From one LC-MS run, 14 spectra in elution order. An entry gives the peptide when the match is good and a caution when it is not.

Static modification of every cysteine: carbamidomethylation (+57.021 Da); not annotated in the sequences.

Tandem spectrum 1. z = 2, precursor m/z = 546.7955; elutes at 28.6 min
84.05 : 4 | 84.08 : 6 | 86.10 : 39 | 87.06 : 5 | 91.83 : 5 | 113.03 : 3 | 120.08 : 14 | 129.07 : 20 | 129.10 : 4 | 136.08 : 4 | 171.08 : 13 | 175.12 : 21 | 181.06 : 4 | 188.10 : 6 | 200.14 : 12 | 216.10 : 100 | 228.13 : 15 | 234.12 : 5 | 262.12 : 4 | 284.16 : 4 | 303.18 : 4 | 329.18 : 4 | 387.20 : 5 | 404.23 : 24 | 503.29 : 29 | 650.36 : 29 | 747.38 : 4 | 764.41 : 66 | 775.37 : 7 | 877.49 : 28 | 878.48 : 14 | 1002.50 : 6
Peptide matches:
1. TNINFVTQR (confidence 99%)
Observed mass: 1091.576 Da
Order not shown by the fragments: T1-N2
Peak annotations:
m/z 216.10: b2
m/z 764.41: y6
m/z 86.10: L/I immonium
m/z 650.36: y5
m/z 503.29: y4
m/z 877.49: y7
m/z 404.23: y3
m/z 175.12: y1
m/z 228.13: internal-NI
m/z 120.08: F immonium
m/z 200.14: internal-NI-CO
m/z 188.10: a2
m/z 387.20: y3-NH3
m/z 87.06: N immonium
m/z 234.12: internal-NF-CO
m/z 329.18: b3
m/z 747.38: y6-NH3
m/z 262.12: internal-NF
m/z 84.05: Q-NH3 immonium
m/z 303.18: y2

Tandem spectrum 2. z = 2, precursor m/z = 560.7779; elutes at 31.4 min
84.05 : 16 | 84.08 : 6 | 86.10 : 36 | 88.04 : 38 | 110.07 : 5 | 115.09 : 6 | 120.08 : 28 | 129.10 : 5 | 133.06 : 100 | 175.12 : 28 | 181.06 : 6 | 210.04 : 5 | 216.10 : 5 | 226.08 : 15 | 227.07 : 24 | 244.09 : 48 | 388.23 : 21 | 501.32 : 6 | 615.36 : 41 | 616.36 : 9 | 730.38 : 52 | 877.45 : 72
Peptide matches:
1. DQFDNINVR (confidence 99%)
Observed mass: 1119.541 Da
Order not shown by the fragments: D1-Q2, N7-V8
Peak annotations:
m/z 877.45: y7
m/z 730.38: y6
m/z 244.09: b2
m/z 615.36: y5
m/z 88.04: a1
m/z 86.10: L/I immonium
m/z 120.08: F immonium
m/z 175.12: y1
m/z 227.07: b2-NH3
m/z 388.23: y3
m/z 84.05: Q-NH3 immonium
m/z 226.08: b2-H2O
m/z 501.32: y4
m/z 216.10: a2

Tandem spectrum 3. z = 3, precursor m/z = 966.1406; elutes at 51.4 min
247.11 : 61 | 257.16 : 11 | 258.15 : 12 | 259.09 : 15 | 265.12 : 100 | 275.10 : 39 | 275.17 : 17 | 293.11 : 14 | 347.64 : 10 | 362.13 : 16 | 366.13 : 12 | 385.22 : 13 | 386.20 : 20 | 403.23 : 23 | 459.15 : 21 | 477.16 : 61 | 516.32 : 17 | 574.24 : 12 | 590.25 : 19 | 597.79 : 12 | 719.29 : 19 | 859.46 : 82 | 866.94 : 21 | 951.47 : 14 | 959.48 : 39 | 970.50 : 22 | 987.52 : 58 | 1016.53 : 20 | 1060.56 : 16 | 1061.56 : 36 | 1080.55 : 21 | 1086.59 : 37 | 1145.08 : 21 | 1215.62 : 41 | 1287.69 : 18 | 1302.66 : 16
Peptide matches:
1. EYSDLEEIWTSEKAEVQGSAQIQQK (confidence 90%)
Observed mass: 2895.400 Da
Order not shown by the fragments: E1-Y2, S3-L5, E7-I8, W9-A14, G18-Q21, Q24-K25
Peak annotations:
m/z 265.12: a2
m/z 859.46: y8
m/z 477.16: b4-H2O
m/z 987.52: y9
m/z 1215.62: y11
m/z 959.48: y17^2+
m/z 275.10: b2-H2O
m/z 1086.59: y10
m/z 403.23: y3
m/z 970.50: y9-NH3
m/z 1145.08: y20^2+
m/z 1080.55: y19^2+
m/z 386.20: y3-NH3
m/z 719.29: b6-H2O
m/z 590.25: b5-H2O
m/z 516.32: y4
m/z 275.17: y2
m/z 362.13: b3-H2O
m/z 259.09: internal-EE
m/z 293.11: b2
m/z 385.22: y3-H2O
m/z 366.13: internal-YSD
m/z 258.15: y2-NH3
m/z 257.16: y2-H2O

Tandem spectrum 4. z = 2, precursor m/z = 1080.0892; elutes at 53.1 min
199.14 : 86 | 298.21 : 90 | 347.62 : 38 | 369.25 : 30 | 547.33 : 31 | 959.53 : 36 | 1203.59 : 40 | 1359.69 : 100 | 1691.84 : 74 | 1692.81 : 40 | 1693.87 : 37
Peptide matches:
1. VVVVAGFQGVDEQGNITTLGR (confidence 90%)
Observed mass: 2158.164 Da
Order not shown by the fragments: V4-A5, G6-Q8, G9-V10, D11-E12, Q13-I16, T17-R21
Peak annotations:
m/z 1359.69: y13
m/z 298.21: b3
m/z 199.14: b2
m/z 1691.84: y16
m/z 1203.59: y11
m/z 959.53: y9
m/z 547.33: y5
m/z 369.25: internal-VVVA

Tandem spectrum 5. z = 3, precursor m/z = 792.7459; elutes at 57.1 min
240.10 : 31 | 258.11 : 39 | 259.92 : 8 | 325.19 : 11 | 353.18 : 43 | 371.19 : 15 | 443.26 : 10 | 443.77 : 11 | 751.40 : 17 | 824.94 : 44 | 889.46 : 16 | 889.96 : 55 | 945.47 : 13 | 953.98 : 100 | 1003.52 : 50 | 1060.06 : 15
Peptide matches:
1. EQLVEEFGLTTEDQLEALRR (confidence 90%)
Observed mass: 2375.216 Da
Order not shown by the fragments: E1-Q2, G8-D13, Q14-R20
Peak annotations:
m/z 953.98: y16^2+
m/z 1003.52: y17^2+
m/z 824.94: y14^2+
m/z 353.18: b3-H2O
m/z 258.11: b2
m/z 240.10: b2-H2O
m/z 751.40: y13^2+
m/z 889.46: y15^2+
m/z 371.19: b3
m/z 1060.06: y18^2+
m/z 945.47: y16-NH3^2+
m/z 443.26: y7^2+

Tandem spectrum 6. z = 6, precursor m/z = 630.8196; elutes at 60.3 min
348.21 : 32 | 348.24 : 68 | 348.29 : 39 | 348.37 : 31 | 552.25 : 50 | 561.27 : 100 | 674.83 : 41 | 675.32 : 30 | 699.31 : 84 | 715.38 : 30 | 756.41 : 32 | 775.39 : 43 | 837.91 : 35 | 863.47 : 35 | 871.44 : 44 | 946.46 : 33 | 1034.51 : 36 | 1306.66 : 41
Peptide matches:
1. HIEDGFNPGARIGYFLTDDLSLNLSYDKTNHTR (confidence 90%)
Observed mass: 3778.874 Da
Order not shown by the fragments: H1-G5, N7-F15, L16-T17, D18-L22, N23-L24, K28-R33
Peak annotations:
m/z 561.27: y9^2+
m/z 699.31: b6
m/z 552.25: b5
m/z 871.44: y7
m/z 674.83: y11^2+
m/z 1034.51: y8
m/z 837.91: b15^2+
m/z 946.46: y16^2+
m/z 756.41: y6

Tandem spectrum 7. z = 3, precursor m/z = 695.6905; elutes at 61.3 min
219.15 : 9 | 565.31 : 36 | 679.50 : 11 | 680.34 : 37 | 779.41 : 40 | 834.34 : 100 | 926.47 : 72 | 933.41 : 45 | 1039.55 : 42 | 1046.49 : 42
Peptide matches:
1. FRDEGNDVLLFVDNIYR (confidence 90%)
Observed mass: 2084.050 Da
Order not shown by the fragments: F1-D7, N14-R17
Peak annotations:
m/z 834.34: b7
m/z 926.47: y7
m/z 933.41: b8
m/z 1039.55: y8
m/z 1046.49: b9
m/z 779.41: y6
m/z 680.34: y5
m/z 565.31: y4

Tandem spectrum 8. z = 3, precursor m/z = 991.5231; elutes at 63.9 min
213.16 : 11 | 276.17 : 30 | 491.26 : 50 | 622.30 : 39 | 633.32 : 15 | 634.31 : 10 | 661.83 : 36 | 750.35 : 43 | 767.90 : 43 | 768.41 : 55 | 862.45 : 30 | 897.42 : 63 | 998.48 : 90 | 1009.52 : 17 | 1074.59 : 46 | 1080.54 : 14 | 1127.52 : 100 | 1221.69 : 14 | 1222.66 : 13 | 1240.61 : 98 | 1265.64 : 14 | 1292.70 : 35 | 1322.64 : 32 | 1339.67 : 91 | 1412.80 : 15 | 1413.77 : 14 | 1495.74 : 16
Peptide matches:
1. VLPISIHGDAAFAGQGVVLETFQMSQTR (confidence 99%)
Observed mass: 2971.547 Da
Order not shown by the fragments: V1-L2, P3-A11, F12-A13, G14-Q15, S25-Q26, T27-R28
Peak annotations:
m/z 1127.52: y9
m/z 1240.61: y10
m/z 1339.67: y11
m/z 998.48: y8
m/z 897.42: y7
m/z 768.41: b16^2+ M+1
m/z 491.26: y4
m/z 1074.59: b11
m/z 767.90: b16^2+
m/z 750.35: y6
m/z 622.30: y5
m/z 661.83: y11-NH3^2+
m/z 1292.70: b13
m/z 1322.64: y11-NH3
m/z 276.17: y2
m/z 1495.74: y13
m/z 213.16: b2

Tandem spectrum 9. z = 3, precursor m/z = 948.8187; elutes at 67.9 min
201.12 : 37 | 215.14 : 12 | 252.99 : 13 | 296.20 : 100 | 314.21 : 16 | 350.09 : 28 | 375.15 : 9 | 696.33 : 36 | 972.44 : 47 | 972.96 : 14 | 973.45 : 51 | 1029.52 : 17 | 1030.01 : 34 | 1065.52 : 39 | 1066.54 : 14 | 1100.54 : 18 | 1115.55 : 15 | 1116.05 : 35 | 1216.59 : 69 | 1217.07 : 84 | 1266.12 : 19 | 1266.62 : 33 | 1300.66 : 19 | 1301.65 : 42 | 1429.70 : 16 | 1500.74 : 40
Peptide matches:
1. VTLVSDTALEDSLAESLKFEGETFSR (confidence 90%)
Observed mass: 2843.434 Da
Order not shown by the fragments: V1-T2, S5-D6, T7-A8, E10-L13, S16-L17, F19-E20, G21-R26
Peak annotations:
m/z 296.20: b3-H2O
m/z 1216.59: y22^2+
m/z 972.44: y8
m/z 1500.74: y13
m/z 201.12: b2
m/z 696.33: y6
m/z 1116.05: y20^2+ M+1
m/z 1266.62: y23^2+ M+1
m/z 1300.66: y11
m/z 1266.12: y23^2+
m/z 1100.54: y9
m/z 1029.52: y18^2+
m/z 1429.70: y12
m/z 314.21: b3
m/z 1115.55: y20^2+
m/z 972.96: y17^2+
m/z 1066.54: b20-NH3^2+
m/z 215.14: internal-TL
m/z 375.15: internal-SDTA

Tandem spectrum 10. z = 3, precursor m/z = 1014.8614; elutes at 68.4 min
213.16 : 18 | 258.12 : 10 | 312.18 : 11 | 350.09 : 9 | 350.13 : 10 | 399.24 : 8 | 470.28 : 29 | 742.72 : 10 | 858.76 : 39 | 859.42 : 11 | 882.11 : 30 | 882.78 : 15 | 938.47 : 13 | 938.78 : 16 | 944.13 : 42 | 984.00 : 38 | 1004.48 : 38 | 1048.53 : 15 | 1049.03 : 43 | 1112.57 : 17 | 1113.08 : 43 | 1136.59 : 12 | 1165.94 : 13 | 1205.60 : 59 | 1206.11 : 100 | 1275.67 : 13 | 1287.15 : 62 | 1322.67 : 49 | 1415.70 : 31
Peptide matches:
1. VIWAYGEKEGLQFTLFRPFNWMGPR (confidence 90%)
Observed mass: 3041.562 Da
Order not shown by the fragments: V1-I2, G6-E7, G10-R17, P18-R25
Peak annotations:
m/z 1206.11: y20^2+ M+1
m/z 1287.15: y21^2+
m/z 1205.60: y20^2+
m/z 1322.67: y22^2+
m/z 1113.08: y18^2+ M+1
m/z 944.13: y23^3+
m/z 1004.48: y8
m/z 984.00: y16^2+
m/z 1415.70: y23^2+
m/z 882.11: y22^3+
m/z 470.28: b4
m/z 213.16: b2
m/z 1112.57: y18^2+
m/z 1048.53: y17^2+
m/z 258.12: internal-WA
m/z 399.24: b3

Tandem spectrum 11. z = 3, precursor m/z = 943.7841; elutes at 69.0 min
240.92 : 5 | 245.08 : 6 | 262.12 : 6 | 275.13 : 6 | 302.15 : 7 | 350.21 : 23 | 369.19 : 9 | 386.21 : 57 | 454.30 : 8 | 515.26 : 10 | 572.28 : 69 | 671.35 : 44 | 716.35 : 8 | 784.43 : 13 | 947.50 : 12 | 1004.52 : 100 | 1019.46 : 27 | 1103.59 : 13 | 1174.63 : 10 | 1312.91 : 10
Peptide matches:
1. MGIQASATCVMNFDEAVGYLVGEPNR (confidence 90%)
Observed mass: 2828.330 Da
Order not shown by the fragments: M1-I3, Q4-V10, M11-E15, P24-R26
Peak annotations:
m/z 1004.52: y9
m/z 572.28: y5
m/z 386.21: y3
m/z 671.35: y6
m/z 1019.46: b10
m/z 1103.59: y10
m/z 784.43: y7
m/z 947.50: y8
m/z 515.26: y4
m/z 1174.63: y11
m/z 369.19: y3-NH3
m/z 302.15: b3
m/z 262.12: internal-NF
m/z 245.08: internal-DE

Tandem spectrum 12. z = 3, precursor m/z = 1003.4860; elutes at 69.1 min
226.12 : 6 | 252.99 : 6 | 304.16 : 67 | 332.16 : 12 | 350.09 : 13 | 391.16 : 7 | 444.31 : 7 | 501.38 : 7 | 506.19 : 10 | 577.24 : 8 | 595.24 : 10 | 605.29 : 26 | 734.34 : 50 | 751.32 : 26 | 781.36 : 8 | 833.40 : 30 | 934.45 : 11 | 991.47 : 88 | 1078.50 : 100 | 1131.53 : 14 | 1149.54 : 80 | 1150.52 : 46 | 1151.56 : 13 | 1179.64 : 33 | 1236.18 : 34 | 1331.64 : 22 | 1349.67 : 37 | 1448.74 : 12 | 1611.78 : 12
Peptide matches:
1. DASSYAGVAQGFGSVYVSLASGTVESVDER (confidence 90%)
Observed mass: 3007.436 Da
Order not shown by the fragments: D1-A6, G7-V8, A9-V15, S18-L19, S26-D28, E29-R30
Peak annotations:
m/z 1078.50: y10
m/z 991.47: y9
m/z 1149.54: y11
m/z 304.16: y2
m/z 734.34: y6
m/z 1349.67: y13
m/z 833.40: y7
m/z 605.29: y5
m/z 751.32: b8
m/z 1331.64: y13-H2O
m/z 1131.53: y11-H2O
m/z 1448.74: y14
m/z 1611.78: y15
m/z 934.45: y8
m/z 595.24: b6
m/z 506.19: b5-H2O

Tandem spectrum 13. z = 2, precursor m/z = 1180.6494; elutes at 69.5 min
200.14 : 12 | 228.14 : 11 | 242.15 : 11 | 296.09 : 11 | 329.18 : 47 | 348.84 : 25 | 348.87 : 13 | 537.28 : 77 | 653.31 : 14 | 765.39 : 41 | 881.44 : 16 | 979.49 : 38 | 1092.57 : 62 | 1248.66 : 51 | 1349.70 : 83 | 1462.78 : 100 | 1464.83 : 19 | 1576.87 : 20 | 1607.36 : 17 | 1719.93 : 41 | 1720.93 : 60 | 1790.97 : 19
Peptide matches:
1. TLNLQAGSIITGVIVDIDYQAR (confidence 90%)
Observed mass: 2359.284 Da
Order not shown by the fragments: T1-N3, L4-Q5, G7-I9, G12-V13, V15-D16, I17-D18, Y19-R22
Peak annotations:
m/z 1462.78: y13
m/z 1349.70: y12
m/z 537.28: y4
m/z 1092.57: y9
m/z 1720.93: y16 M+1
m/z 1248.66: y11
m/z 329.18: b3
m/z 765.39: y6
m/z 1719.93: y16
m/z 979.49: y8
m/z 1790.97: y17
m/z 200.14: internal-LN-CO
m/z 242.15: internal-LQ
m/z 228.14: internal-LN

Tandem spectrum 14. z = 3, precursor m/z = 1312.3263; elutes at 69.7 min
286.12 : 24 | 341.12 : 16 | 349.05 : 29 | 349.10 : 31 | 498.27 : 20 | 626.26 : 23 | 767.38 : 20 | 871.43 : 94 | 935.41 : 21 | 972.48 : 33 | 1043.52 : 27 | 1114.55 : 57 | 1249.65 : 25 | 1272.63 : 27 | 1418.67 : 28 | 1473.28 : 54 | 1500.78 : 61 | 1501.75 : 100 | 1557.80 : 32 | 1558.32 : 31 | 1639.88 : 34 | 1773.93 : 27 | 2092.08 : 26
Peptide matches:
1. ATMSSDTQLGLNFAYMLTNHVGIELLAATPFEHDVK (confidence 60%)
Observed mass: 3933.957 Da
Peak annotations:
m/z 871.43: y7
m/z 1500.78: y27^2+
m/z 1114.55: y10
m/z 1639.88: y15
m/z 972.48: y8
m/z 1043.52: y9
m/z 1249.65: y22^2+
m/z 286.12: b3-H2O
m/z 626.26: internal-PFEHD
m/z 935.41: b9
m/z 498.27: y4

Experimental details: Proteins were digested with trypsin. Instrument = Q Exactive.